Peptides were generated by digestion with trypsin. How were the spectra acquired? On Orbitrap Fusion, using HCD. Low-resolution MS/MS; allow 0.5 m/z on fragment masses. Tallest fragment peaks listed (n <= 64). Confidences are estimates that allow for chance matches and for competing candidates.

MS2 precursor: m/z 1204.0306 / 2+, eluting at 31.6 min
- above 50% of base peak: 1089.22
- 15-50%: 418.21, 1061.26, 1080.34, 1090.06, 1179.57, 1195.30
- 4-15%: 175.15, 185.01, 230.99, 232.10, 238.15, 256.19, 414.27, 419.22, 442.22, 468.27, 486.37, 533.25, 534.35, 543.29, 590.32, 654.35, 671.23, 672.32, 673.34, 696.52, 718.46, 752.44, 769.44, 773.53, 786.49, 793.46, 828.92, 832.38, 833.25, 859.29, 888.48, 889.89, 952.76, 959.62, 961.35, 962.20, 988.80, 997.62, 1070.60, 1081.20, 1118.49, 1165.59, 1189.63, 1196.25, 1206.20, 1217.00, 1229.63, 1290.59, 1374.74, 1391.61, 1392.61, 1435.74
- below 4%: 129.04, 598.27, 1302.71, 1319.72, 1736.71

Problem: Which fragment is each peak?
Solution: y1 (175.15) | y2 (232.10) | y3 (418.21) | y4 (533.25) | y6 (718.46) | y7 (832.38) | y10 (1118.49) | y12 (1290.59) | y13 (1391.61) | y13++ (696.52) | y17++ (961.35) | y20++ (1089.22) | b2 (230.99) | b6 (672.32) | y13-NH3 (1374.74) | b5-H2O (468.27) | b6-H2O (654.35) | p-H2O++ (1195.30) | y3 isotope (419.22) | b6 isotope (673.34) | y13 isotope (1392.61)

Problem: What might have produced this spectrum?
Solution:
1) TEPSAWTQDTGDTNANGKDWGR: secure

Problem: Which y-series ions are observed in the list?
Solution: y1, y2, y3, y4, y6, y7, y10, y12, y13, y17 and y20.

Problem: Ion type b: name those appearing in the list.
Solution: b2 and b6.

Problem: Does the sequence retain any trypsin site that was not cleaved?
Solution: 1, after K18.

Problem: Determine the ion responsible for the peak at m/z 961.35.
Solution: The ion at m/z 961.35 is y17++, corresponding to the last 17 residues (WTQDTGDTNANGKDWGR), charge 2+.